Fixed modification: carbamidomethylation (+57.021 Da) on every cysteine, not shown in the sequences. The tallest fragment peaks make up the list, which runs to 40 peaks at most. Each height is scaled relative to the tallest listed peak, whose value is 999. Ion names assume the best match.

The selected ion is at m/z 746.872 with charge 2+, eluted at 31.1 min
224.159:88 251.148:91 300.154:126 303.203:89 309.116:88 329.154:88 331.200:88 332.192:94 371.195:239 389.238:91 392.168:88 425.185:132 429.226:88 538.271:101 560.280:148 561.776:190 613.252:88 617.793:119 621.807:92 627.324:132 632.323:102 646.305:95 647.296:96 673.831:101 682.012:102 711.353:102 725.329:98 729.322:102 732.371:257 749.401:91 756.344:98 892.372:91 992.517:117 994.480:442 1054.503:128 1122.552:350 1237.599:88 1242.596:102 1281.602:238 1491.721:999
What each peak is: 389.238 -> y3 | 632.323 -> y5 | 994.480 -> y9 | 1122.552 -> y10 | 561.776 -> y10++ | 711.353 -> y13++ | 371.195 -> b4 | 617.793 -> y11-NH3++ | 673.831 -> y12-H2O++ | 538.271 -> b6-H2O | 300.154 -> internal-GLE
What it could be:
1. AGLEQGGFTQDELK [0.90]
Elemental formula: C64H101N17O24
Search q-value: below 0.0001
Observed mass: 1491.729 Da
Order not shown by the fragments: G2-E4, G6-T9, Q10-D11, E12-K14

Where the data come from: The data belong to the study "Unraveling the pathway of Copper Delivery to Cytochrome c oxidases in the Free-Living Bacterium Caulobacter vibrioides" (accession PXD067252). The sample is from Caulobacter vibrioides NA1000. The sample: strain: NA1000; material: whole cells. Proteolytic enzyme: trypsin. Spectra were acquired on timsTOF Pro.